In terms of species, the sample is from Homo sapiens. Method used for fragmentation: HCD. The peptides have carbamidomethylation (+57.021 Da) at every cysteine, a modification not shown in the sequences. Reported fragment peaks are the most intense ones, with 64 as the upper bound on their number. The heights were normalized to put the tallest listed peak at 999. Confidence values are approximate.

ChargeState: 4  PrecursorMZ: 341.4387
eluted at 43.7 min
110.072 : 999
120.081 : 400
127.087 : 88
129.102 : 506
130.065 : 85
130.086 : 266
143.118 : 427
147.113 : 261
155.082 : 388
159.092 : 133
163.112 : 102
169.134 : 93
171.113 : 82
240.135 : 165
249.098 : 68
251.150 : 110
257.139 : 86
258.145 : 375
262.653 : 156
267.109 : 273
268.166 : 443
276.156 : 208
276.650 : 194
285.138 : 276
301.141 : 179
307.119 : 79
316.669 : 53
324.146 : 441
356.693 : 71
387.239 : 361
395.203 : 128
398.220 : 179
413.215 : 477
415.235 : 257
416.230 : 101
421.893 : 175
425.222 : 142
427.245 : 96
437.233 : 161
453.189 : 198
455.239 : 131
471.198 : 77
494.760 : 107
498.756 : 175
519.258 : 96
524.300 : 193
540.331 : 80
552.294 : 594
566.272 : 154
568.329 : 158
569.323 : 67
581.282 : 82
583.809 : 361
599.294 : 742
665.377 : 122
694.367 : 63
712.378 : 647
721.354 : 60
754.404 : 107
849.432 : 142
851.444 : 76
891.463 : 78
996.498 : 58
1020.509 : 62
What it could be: {"VPGLFHLWHEK": "high, 99%"}
Modifications: none | Error: +0.9 ppm | From protein: Chondroitin sulfate N-acetylgalactosaminyltransferase 2 (CSGALNACT2, Q8N6G5) | Location: 478-488 | Observed mass: 1361.726 Da | Residues the ladder does not order: G3-L4
Marked peaks:
m/z 110.072: Imm-H
m/z 120.081: Imm-F
m/z 127.087: int(PG-CO)
m/z 129.102: y1-H2O
m/z 130.086: y1-NH3
m/z 143.118: int(GL-CO)
m/z 147.113: y1
m/z 155.082: int(PG)
m/z 159.092: Imm-W
m/z 169.134: a2
m/z 171.113: int(GL)
m/z 249.098: int(HE-H2O)
m/z 251.150: int(HL)
m/z 258.145: y2-H2O
m/z 267.109: int(HE)
m/z 268.166: int(PGL)
m/z 276.156: y2
m/z 316.669: y10++++
m/z 324.146: int(WH)
m/z 356.693: y5++
m/z 395.203: y3-H2O
m/z 398.220: int(LFH)
m/z 413.215: y3
m/z 415.235: int(PGLF)
m/z 421.893: y10+++
m/z 425.222: y6++
m/z 437.233: int(HLW)
m/z 453.189: int(WHE)
m/z 455.239: int(GLFH)
m/z 498.756: y7++
m/z 552.294: int(PGLFH)
m/z 566.272: int(LWHE)
m/z 581.282: y4-H2O
m/z 583.809: y9++
m/z 599.294: y4
m/z 665.377: int(PGLFHL)
m/z 694.367: y5-H2O
m/z 712.378: y5
m/z 849.432: y6
m/z 996.498: y7